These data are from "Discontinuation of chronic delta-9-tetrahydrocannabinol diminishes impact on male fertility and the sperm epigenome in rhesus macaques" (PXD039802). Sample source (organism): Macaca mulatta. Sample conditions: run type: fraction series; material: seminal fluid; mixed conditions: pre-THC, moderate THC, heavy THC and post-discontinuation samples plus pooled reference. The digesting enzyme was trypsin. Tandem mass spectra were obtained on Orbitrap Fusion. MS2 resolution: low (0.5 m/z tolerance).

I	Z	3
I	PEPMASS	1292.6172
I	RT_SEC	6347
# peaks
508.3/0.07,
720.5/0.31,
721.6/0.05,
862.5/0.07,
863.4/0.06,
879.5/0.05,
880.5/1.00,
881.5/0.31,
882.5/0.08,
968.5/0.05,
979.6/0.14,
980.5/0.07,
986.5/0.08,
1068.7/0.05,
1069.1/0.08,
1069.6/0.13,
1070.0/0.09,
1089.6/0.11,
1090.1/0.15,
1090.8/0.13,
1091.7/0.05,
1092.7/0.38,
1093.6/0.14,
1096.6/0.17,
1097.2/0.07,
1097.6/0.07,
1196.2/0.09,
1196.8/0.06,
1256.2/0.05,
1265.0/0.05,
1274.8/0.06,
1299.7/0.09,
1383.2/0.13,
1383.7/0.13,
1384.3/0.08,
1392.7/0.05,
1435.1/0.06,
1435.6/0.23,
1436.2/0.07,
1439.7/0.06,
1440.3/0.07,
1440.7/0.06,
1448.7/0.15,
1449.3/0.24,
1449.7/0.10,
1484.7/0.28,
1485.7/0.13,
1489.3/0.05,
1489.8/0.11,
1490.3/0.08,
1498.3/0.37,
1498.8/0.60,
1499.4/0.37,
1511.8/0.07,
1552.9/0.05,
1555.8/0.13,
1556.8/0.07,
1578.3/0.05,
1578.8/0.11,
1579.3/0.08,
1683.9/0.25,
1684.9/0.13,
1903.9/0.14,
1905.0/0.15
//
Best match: [TMTpro]-NYDGDVQSDSVAQGYGSLGM[Oxidation]MTSVLVC[Carbamidomethyl]PDGK[TMTpro] at M+1
Probability: 45%
Next best: [TMTpro]-NYDGDVQSDSVAQ[Deamidated]GYGSLGMM[Oxidation]TSVLVC[Carbamidomethyl]PDGK[TMTpro], probability 10%; [TMTpro]-NYDGDVQ[Deamidated]SDSVAQGYGSLGM[Oxidation]MTSVLVC[Carbamidomethyl]PDGK[TMTpro], probability 5%; [TMTpro]-NYDGDVQSDSVAQ[Deamidated]GYGSLGM[Oxidation]MTSVLVC[Carbamidomethyl]PDGK[TMTpro], probability 5%; none of these, probability 35%
Measured neutral mass: 3874.830 Da (M+1 peak)
Explained peaks for the first candidate: 508.3 -> y(2) | 720.5 -> y(4) | 721.6 -> y(4) 13C | 862.5 -> y(5)-H2O | 880.5 -> y(5) | 881.5 -> y(5) 13C | 968.5 -> b(6) | 979.6 -> y(6) | 980.5 -> y(6) 13C | 986.5 -> y(16)++ | 1092.7 -> y(7) | 1093.6 -> y(7) 13C | 1096.6 -> b(7) or y(18)++ | 1196.2 -> y(20)++ | 1383.2 -> b(24)-H2O++ | 1439.7 -> b(25)-H2O++ | 1448.7 -> b(25)++ | 1484.7 -> b(11) | 1485.7 -> b(11) 13C | 1489.3 -> b(26)-H2O++ | 1498.3 -> b(26)++ | 1555.8 -> b(12) | 1556.8 -> b(12) 13C | 1578.3 -> b(27)++ | 1683.9 -> b(13) | 1684.9 -> b(13) 13C | 1903.9 -> b(15) | 1905.0 -> b(15) 13C